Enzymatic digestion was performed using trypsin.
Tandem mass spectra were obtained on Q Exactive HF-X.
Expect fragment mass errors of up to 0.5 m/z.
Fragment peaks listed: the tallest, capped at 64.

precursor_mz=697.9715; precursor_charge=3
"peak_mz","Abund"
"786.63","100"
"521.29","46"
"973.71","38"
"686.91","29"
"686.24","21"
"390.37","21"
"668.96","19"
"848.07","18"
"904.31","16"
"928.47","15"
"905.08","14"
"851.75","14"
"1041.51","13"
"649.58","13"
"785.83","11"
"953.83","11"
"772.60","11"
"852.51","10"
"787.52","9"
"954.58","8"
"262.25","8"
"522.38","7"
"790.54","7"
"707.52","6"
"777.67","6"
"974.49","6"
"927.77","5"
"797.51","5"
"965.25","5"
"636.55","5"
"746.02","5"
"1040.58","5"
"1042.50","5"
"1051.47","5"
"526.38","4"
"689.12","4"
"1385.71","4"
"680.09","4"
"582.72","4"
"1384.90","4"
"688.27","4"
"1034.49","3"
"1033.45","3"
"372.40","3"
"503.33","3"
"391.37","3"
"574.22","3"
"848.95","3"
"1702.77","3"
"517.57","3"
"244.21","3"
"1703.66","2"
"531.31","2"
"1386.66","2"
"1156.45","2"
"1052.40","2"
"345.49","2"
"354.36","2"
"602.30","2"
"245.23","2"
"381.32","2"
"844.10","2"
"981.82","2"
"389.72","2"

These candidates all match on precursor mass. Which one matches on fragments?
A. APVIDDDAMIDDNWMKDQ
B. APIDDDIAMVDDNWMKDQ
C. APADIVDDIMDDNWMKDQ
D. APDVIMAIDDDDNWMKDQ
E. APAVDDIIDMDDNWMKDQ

A = APVIDDDAMIDDNWMKDQ. How many b and y ions match? 16 for A, 14 for B, 13 for C, 13 for D and 13 for E.

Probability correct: 99%
Fragment matches: 262.25 -> y2 | 390.37 -> y3 | 521.29 -> y4 | 707.52 -> y5 | 354.36 -> y5^2 | 1051.47 -> y8 | 526.38 -> y8^2 | 582.72 -> y9^2 | 381.32 -> b4 | 797.51 -> b8 | 928.47 -> b9 | 1041.51 -> b10 | 1156.45 -> b11 | 636.55 -> b12^2 | 1385.71 -> b13 | 786.63 -> b14^2 | 1702.77 -> b15 | 851.75 -> b15^2 | 973.71 -> b17^2 | 244.21 -> y2-H2O | 372.40 -> y3-H2O | 503.33 -> y4-H2O | 1033.45 -> y8-H2O | 1034.49 -> y8-NH3 | 904.31 -> y15-H2O^2 or y15-NH3^2 | 953.83 -> y16-H2O^2 or y16-NH3^2 | 391.37 -> y3 13C | 522.38 -> y4 13C | 1042.50 -> b10 13C | 1052.40 -> y8 13C | 1386.66 -> b13 13C | 1703.66 -> b15 13C